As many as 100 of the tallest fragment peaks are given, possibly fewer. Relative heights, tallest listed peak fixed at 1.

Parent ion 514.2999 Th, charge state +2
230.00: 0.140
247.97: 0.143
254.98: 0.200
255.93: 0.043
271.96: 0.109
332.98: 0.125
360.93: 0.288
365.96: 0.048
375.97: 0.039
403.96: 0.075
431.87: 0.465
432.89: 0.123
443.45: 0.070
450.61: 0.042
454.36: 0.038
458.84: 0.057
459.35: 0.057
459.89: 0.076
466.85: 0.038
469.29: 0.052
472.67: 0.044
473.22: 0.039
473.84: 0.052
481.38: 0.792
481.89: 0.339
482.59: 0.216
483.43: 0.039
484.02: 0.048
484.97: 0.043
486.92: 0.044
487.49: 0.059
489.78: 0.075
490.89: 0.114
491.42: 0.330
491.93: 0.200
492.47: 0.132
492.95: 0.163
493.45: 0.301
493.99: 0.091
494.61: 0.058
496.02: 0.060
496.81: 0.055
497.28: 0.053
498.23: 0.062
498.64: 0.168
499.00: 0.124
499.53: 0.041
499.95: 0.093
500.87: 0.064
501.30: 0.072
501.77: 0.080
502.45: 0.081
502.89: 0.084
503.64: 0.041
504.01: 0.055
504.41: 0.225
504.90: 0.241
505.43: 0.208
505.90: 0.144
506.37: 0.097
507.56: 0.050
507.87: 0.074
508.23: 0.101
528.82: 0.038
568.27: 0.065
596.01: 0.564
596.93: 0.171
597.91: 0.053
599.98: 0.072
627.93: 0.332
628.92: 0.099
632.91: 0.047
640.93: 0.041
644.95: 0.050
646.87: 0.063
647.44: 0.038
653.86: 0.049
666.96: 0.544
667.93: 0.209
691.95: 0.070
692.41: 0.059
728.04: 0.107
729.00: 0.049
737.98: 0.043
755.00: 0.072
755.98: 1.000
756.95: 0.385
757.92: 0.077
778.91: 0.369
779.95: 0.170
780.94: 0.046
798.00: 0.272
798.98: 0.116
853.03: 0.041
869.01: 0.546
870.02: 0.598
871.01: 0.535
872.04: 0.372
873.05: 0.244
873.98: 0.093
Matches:
1) (tmt)-MAPVQPR | high, 90%
PTMs: a TMT 6/10/11-plex tag on the N-terminus
Elemental formula: C42[13C]4H79N12[15N]O11S
Monoisotopic mass: 1026.5847 Da
Explained intensity: 32%
Species: Homo sapiens
Observed mass: 1026.585 Da
Residues whose order the peaks leave open: none
Interpreted peaks: b5 (755.98) | y5 (596.01) | y6 (666.96) | b2 (431.87) | b5 isotope (756.95) | b4 (627.93) | b1 (360.93) | prec-H2O++ (504.90) | y6 isotope (667.93) | y5 isotope (596.93) | a1 (332.98) | y4 (499.00) | b2 isotope (432.89) | y2 (271.96) | b4 isotope (628.92) | a2 (403.96) | b5-H2O (737.98) | b6 (853.03) | b3 (528.82)

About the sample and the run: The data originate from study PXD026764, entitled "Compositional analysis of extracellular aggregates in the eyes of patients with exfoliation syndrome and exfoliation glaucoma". Taxon: Homo sapiens. Experimental condition: material: lens capsule; fraction: 23% acetonitrile elution step. The proteins underwent trypsin digestion. Spectra were acquired by CID fragmentation; the instrument was Orbitrap Fusion. Fragment m/z values are accurate only to about 0.5.